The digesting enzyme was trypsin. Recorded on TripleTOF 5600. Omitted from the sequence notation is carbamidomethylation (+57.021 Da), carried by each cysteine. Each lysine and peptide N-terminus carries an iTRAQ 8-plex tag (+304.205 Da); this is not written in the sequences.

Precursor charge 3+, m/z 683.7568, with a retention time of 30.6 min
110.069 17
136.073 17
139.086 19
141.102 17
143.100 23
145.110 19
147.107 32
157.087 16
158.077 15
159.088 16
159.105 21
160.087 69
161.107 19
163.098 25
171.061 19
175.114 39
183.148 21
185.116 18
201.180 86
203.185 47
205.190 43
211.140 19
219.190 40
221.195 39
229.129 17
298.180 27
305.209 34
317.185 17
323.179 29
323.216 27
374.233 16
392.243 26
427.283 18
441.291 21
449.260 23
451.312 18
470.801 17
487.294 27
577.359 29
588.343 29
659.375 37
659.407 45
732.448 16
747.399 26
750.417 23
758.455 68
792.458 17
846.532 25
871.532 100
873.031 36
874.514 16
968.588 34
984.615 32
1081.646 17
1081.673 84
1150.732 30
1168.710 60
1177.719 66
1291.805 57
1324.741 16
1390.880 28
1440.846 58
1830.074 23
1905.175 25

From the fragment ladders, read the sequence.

From precursor m/z 683.7568 and charge 3+, the neutral mass comes to 2048.249 Da.

For the y series, read from the C-terminus and start from water plus a proton (19.018):
y? 487.294: +468.276 = a gap, left open
y? 588.343: +101.049 = T
y? 659.375: +71.032 = A
y? 758.455: +99.080 = V
y? 871.532: +113.077 = L/I
y? 984.615: +113.083 = L/I
y? 1081.673: +97.058 = P
y? 1168.710: +87.037 = S
The gap from the last y ion to the whole peptide (MH+) is 880.55, which corresponds to a gap, left open

b ladder (N-terminus first), start = proton (1.007):
b1 392.243: +391.236 = S with the terminal +304.21
b2 449.260: +57.017 = G
b4 968.588: +519.328 = possibly K(+304.21) + S
b? 1291.805: +323.217 = a gap, left open
b? 1390.880: +99.075 = V

Given the precursor mass, the b ion at 449.260 and the y ion at 1168.710 break bonds that are 432.29 apart: K(+304.21)

Result: SGKSPLLVAT<468.276>, incomplete where a mass is shown. L stands for leucine or isoleucine, which have the same mass.

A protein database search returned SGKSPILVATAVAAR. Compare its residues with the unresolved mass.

The gap of 468.276 is AVAAR, calculated 468.281.
Whole peptide: calculated 2048.257 Da, measured 2048.249.

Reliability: 0.99
Fragment ions:
m/z 487.294: y5
m/z 588.343: y6
m/z 659.375: y7
m/z 758.455: y8
m/z 871.532: y9
m/z 984.615: y10
m/z 1081.673: y11
m/z 1168.710: y12
m/z 392.243: b1
m/z 449.260: b2
m/z 441.291: b3 2+
m/z 968.588: b4
m/z 1291.805: b7
m/z 1390.880: b8
m/z 229.129: y2-NH3
m/z 577.359: internal GKS
m/z 305.209: tag ion